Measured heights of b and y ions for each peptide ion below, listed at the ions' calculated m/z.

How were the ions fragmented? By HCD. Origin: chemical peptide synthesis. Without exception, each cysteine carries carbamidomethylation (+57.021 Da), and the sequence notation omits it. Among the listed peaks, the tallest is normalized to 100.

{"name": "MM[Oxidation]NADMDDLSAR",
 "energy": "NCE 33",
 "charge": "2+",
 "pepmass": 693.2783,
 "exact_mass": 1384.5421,
 "peaks": {"175.119": [24, "y1"],"246.156": [9, "y2"],"279.083": [47, "b2"],"333.188": [21, "y3"],"393.126": [23, "b3"],"446.272": [55, "y4"],"464.163": [7, "b4"],"561.299": [42, "y5"],"579.190": [3, "b5"],"627.758": [2, "y11^2"],"676.326": [41, "y6"],"807.367": [66, "y7"],"922.393": [82, "y8"],"993.431": [44, "y9"],"1107.474": [100, "y10"]}}

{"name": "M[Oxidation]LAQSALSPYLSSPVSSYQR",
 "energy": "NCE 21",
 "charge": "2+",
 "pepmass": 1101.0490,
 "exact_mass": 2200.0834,
 "peaks": {"175.119": [8, "y1"],"261.127": [11, "b2"],"303.178": [5, "y2"],"332.164": [12, "b3"],"460.222": [15, "b4"],"466.241": [7, "y3"],"547.254": [11, "b5"],"553.273": [8, "y4"],"618.292": [21, "b6"],"640.305": [19, "y5"],"692.349": [1, "y12^2"],"731.376": [51, "b7"],"735.865": [1, "y13^2"],"739.373": [1, "y6"],"792.407": [1, "y14^2"],"818.408": [66, "b8"],"836.426": [33, "y7"],"871.441": [1, "y16^2"],"915.460": [1, "b9"],"923.458": [26, "y8"],"935.471": [10, "y17^2"],"970.989": [13, "y18^2"],"1010.490": [34, "y9"],"1027.531": [1, "y19^2"],"1078.524": [9, "b10"],"1123.574": [14, "y10"],"1191.608": [15, "b11"],"1278.640": [9, "b12"],"1286.638": [3, "y11"],"1365.672": [9, "b13"],"1383.690": [100, "y12"],"1470.722": [62, "y13"],"1561.793": [5, "b15"],"1583.806": [18, "y14"],"1648.825": [2, "b16"],"1654.844": [8, "y15"],"1735.857": [1, "b17"],"1741.875": [10, "y16"],"1869.934": [5, "y17"],"1898.920": [1, "b18"],"1940.971": [1, "y18"]}}

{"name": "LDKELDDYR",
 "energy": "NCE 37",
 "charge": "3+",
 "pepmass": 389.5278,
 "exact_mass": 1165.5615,
 "peaks": {"175.119": [44, "y1"],"229.118": [3, "b2"],"338.182": [100, "y2"],"357.213": [1, "b3"],"453.209": [48, "y3"],"469.733": [1, "y7^2"],"486.256": [8, "b4"],"568.236": [30, "y4"],"681.320": [39, "y5"],"810.363": [39, "y6"]}}

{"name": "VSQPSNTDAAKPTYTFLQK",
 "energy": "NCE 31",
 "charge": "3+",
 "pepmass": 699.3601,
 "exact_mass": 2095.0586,
 "peaks": {"147.113": [6, "y1"],"187.108": [8, "b2"],"275.171": [9, "y2"],"315.166": [2, "b3"],"388.255": [6, "y3"],"499.271": [10, "y8^2"],"535.324": [4, "y4"],"563.319": [3, "y9^2"],"634.356": [2, "y11^2"],"636.372": [4, "y5"],"649.323": [1, "b13^2"],"691.869": [3, "y12^2"],"742.393": [4, "y13^2"],"799.415": [9, "y14^2"],"799.435": [9, "y6"],"842.931": [8, "y15^2"],"891.457": [100, "y16^2"],"900.483": [3, "y7"],"955.486": [2, "y17^2"],"997.535": [28, "y8"],"999.002": [6, "y18^2"],"1125.630": [5, "y9"],"1196.667": [3, "y10"],"1267.704": [3, "y11"],"1382.731": [2, "y12"],"1483.779": [1, "y13"]}}

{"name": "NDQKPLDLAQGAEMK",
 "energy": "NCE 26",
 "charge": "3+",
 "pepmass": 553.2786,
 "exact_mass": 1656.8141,
 "peaks": {"147.113": [14, "y1"],"230.077": [20, "b2"],"278.153": [22, "y2"],"332.160": [13, "y6^2"],"358.136": [12, "b3"],"367.679": [9, "y7^2"],"406.201": [25, "b7^2"],"407.196": [7, "y3"],"424.221": [6, "y8^2"],"462.743": [28, "b8^2"],"478.233": [8, "y4"],"486.231": [3, "b4"],"498.261": [16, "b9^2"],"535.254": [100, "y5"],"562.291": [3, "b10^2"],"586.803": [9, "y11^2"],"590.801": [2, "b11^2"],"650.850": [14, "y12^2"],"663.313": [90, "y6"],"696.367": [7, "b6"],"714.879": [13, "y13^2"],"734.350": [68, "y7"],"772.393": [14, "y14^2"],"811.394": [66, "b7"],"847.434": [14, "y8"],"924.479": [20, "b8"],"962.461": [9, "y9"],"995.516": [16, "b9"],"1172.598": [21, "y11"]}}

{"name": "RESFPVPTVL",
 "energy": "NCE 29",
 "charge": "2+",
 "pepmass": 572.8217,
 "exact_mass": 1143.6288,
 "peaks": {"132.102": [3, "y1"],"231.170": [11, "y2"],"309.156": [9, "b5^2"],"332.218": [1, "y3"],"358.690": [3, "b6^2"],"407.216": [3, "b7^2"],"429.271": [25, "y4"],"457.740": [3, "b8^2"],"520.251": [8, "b4"],"617.304": [2, "b5"],"625.392": [1, "y6"],"716.373": [100, "b6"],"914.473": [24, "b8"],"1013.541": [7, "b9"]}}

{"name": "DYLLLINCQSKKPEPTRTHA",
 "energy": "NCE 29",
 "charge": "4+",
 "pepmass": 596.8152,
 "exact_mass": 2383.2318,
 "peaks": {"279.098": [55, "b2"],"341.685": [5, "y6^2"],"392.182": [33, "b3"],"454.733": [10, "y8^2"],"505.266": [8, "b4"],"513.928": [2, "y13^3"],"518.780": [5, "y9^2"],"551.942": [21, "y14^3"],"568.299": [4, "b14^3"],"585.310": [5, "y5"],"589.637": [50, "y15^3"],"618.350": [3, "b5"],"626.344": [3, "y11^2"],"627.332": [84, "y16^3"],"665.026": [100, "y17^3"],"674.850": [4, "b11^2"],"682.363": [13, "y6"],"702.721": [55, "y18^3"],"770.388": [10, "y13^2"],"827.410": [35, "y14^2"],"883.952": [23, "y15^2"],"908.458": [12, "y8"],"940.494": [15, "y16^2"]}}

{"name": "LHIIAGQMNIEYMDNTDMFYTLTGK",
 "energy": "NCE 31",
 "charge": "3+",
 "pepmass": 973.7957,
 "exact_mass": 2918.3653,
 "peaks": {"147.113": [35, "y1"],"204.134": [32, "y2"],"251.150": [99, "b2"],"305.182": [73, "y3"],"364.234": [100, "b3"],"418.266": [46, "y4"],"477.318": [38, "b4"],"489.763": [22, "b9^2"],"519.314": [83, "y5"],"548.355": [50, "b5"],"682.377": [70, "y6"],"733.436": [61, "b7"],"829.445": [56, "y7"],"864.476": [42, "b8"],"960.486": [38, "y8"],"978.519": [76, "b9"],"1075.513": [51, "y9"],"1091.603": [31, "b10"],"1220.646": [46, "b11"],"1290.604": [35, "y11"],"1405.630": [34, "y12"]}}

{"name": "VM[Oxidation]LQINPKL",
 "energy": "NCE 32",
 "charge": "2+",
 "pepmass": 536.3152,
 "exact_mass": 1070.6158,
 "peaks": {"132.102": [2, "y1"],"247.111": [48, "b2"],"260.197": [16, "y2"],"357.250": [56, "y3"],"360.195": [11, "b3"],"471.293": [26, "y4"],"486.781": [8, "y8^2"],"488.254": [12, "b4"],"584.377": [22, "y5"],"601.338": [5, "b5"],"712.435": [31, "y6"],"715.381": [4, "b6"],"825.519": [100, "y7"],"972.555": [15, "y8"]}}

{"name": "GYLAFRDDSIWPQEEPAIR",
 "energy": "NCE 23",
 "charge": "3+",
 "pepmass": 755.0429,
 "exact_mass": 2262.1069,
 "peaks": {"175.119": [1, "y1"],"221.092": [1, "b2"],"228.650": [1, "y4^2"],"288.203": [1, "y2"],"334.176": [2, "b3"],"405.213": [1, "b4"],"412.208": [1, "b7^2"],"421.722": [1, "y7^2"],"456.293": [8, "y4"],"470.248": [100, "y8^2"],"513.238": [1, "b9^2"],"563.288": [29, "y9^2"],"569.780": [2, "b10^2"],"585.336": [5, "y5"],"662.820": [11, "b11^2"],"708.383": [1, "b6"],"711.346": [3, "b12^2"],"714.378": [11, "y6"],"775.375": [1, "b13^2"],"839.897": [1, "b14^2"],"842.437": [7, "y7"],"856.424": [1, "y14^2"],"904.418": [2, "b15^2"],"929.958": [2, "y15^2"],"938.437": [2, "b8"],"939.489": [69, "y8"],"965.476": [3, "y16^2"],"1022.018": [2, "y17^2"],"1025.469": [5, "b9"],"1125.569": [4, "y9"],"1138.553": [44, "b10"],"1324.632": [41, "b11"]}}

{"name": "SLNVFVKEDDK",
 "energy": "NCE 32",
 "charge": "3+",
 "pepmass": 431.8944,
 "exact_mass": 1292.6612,
 "peaks": {"147.113": [32, "y1"],"201.123": [38, "b2"],"262.140": [84, "y2"],"315.166": [8, "b3"],"317.656": [4, "y5^2"],"367.190": [8, "y6^2"],"377.167": [20, "y3"],"414.235": [3, "b4"],"440.724": [41, "y7^2"],"490.258": [19, "y8^2"],"506.209": [45, "y4"],"547.280": [23, "y9^2"],"561.303": [1, "b5"],"603.822": [5, "y10^2"],"634.304": [65, "y5"],"733.373": [50, "y6"],"880.441": [100, "y7"],"979.509": [7, "y8"],"1093.552": [1, "y9"]}}

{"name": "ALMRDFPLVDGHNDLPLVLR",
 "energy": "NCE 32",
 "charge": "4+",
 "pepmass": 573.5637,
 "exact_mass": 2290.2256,
 "peaks": {"175.119": [20, "y1"],"185.128": [9, "b2"],"288.203": [14, "y2"],"294.152": [1, "b5^2"],"299.208": [44, "y5^2"],"367.686": [8, "b6^2"],"387.271": [45, "y3"],"416.213": [24, "b7^2"],"472.270": [3, "b4"],"472.755": [1, "b8^2"],"500.355": [39, "y4"],"519.963": [5, "y14^3"],"538.814": [14, "y9^2"],"567.325": [21, "y10^2"],"587.297": [20, "b5"],"597.408": [100, "y5"],"607.328": [1, "y16^3"],"624.838": [34, "y11^2"],"659.362": [3, "y17^3"],"674.373": [51, "y12^2"],"676.843": [3, "b12^2"],"703.042": [20, "y18^3"],"706.379": [19, "b19^3"],"710.492": [17, "y6"],"730.915": [23, "y13^2"],"733.864": [4, "b13^2"],"734.365": [85, "b6"],"740.737": [4, "y19^3"],"779.441": [12, "y14^2"],"791.378": [68, "b14^2"],"825.519": [13, "y7"],"831.418": [3, "b7"],"847.920": [17, "b15^2"],"896.446": [1, "b16^2"],"939.562": [23, "y8"],"944.502": [20, "b8"],"1043.571": [5, "b9"],"1133.643": [2, "y10"],"1158.598": [4, "b10"],"1215.619": [3, "b11"],"1248.670": [3, "y11"]}}

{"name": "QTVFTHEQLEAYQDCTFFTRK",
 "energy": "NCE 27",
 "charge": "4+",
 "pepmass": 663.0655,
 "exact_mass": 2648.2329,
 "peaks": {"147.113": [14, "y1"],"230.114": [12, "b2"],"349.703": [7, "y5^2"],"400.227": [5, "y6^2"],"404.262": [11, "y3"],"422.203": [6, "b7^2"],"455.880": [8, "y10^3"],"480.242": [29, "y7^2"],"537.755": [18, "y8^2"],"551.330": [26, "y4"],"560.268": [6, "y13^3"],"601.785": [23, "y9^2"],"607.296": [4, "b10^2"],"642.815": [5, "b11^2"],"683.316": [40, "y10^2"],"691.655": [26, "y16^3"],"698.398": [26, "y5"],"718.835": [64, "y11^2"],"725.337": [68, "y17^3"],"774.360": [100, "y18^3"],"783.356": [51, "y12^2"],"799.446": [26, "y6"],"807.383": [53, "y19^3"],"835.050": [3, "b20^3"],"839.898": [24, "y13^2"],"841.065": [16, "y20^3"],"843.400": [5, "b7"],"903.928": [14, "y14^2"],"959.477": [14, "y7"],"968.449": [21, "y15^2"],"1036.978": [5, "y16^2"],"1074.504": [22, "y8"],"1087.502": [3, "y17^2"],"1202.562": [8, "y9"]}}